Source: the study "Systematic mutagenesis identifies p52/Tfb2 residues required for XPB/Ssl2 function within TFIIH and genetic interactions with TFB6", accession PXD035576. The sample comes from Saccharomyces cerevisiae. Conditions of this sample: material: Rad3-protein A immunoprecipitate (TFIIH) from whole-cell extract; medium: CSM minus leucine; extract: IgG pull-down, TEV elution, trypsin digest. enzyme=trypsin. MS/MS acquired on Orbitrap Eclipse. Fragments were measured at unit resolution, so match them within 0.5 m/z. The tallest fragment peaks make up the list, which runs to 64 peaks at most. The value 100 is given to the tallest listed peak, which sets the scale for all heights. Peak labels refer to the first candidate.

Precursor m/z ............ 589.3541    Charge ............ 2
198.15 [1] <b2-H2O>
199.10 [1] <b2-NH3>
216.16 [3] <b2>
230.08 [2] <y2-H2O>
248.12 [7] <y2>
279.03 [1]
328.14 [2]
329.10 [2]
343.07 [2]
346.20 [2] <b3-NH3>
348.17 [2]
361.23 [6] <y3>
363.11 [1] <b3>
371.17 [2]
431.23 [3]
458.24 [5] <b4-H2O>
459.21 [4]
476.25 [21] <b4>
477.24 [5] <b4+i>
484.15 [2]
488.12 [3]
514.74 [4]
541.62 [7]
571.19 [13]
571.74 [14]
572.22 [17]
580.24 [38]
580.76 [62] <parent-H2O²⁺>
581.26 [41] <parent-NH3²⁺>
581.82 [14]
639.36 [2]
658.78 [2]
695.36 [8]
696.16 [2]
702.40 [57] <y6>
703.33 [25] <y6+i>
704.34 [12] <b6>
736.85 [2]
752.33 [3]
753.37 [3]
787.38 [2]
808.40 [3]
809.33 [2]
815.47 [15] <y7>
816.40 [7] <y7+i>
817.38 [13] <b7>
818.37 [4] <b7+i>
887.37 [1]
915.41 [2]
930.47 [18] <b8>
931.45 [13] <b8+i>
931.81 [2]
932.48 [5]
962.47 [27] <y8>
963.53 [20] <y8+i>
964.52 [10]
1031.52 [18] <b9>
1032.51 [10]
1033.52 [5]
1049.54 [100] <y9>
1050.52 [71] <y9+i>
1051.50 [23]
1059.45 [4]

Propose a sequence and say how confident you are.
KSFLPMIITK
Estimated confidence: very high

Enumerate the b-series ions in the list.
b2, b3, b4, b6, b7, b8 and b9.